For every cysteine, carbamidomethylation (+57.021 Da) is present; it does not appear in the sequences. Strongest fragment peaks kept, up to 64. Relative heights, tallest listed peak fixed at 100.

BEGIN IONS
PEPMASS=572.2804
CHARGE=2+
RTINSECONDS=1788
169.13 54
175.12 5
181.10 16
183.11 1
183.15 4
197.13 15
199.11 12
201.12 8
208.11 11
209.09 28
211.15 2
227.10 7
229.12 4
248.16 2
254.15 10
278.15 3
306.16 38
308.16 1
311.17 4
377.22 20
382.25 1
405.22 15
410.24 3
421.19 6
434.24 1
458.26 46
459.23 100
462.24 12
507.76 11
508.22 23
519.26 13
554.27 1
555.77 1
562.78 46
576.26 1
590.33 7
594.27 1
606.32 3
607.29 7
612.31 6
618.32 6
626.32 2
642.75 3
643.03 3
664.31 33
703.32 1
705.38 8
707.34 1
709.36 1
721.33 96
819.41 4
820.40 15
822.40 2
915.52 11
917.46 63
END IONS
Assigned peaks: [(175.12, "y1 +R"), (306.16, "y2 +M"), (421.19, "y3 +D"), (508.22, "y4 +S"), (607.29, "y5 +V"), (664.31, "y6 +G"), (721.33, "y7 +G"), (820.40, "y8 +V"), (917.46, "y9 +P"), (459.23, "y9++"), (507.76, "y10++ +P"), (227.10, "b2 +Q[Deamidated]P"), (703.32, "y7-H2O"), (209.09, "b2-H2O"), (405.22, "b4-H2O"), (462.24, "b5-H2O"), (519.26, "b6-H2O"), (618.32, "b7-H2O"), (199.11, "a2"), (169.13, "int(PV-CO)"), (197.13, "int(PV)"), (254.15, "int(PVG)"), (311.17, "int(PVGG)"), (410.24, "int(PVGGV)")]
Best hit: Q[Deamidated]PPVGGVSDMR, 99%
Calculated mass: 1142.5390 Da | Mass error: +6.3 ppm | Bonds covered: 10 of 10 | Protein's organism: Homo sapiens

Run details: The sample was prepared from Homo sapiens. Protease used: trypsin. Ion dissociation was performed by HCD.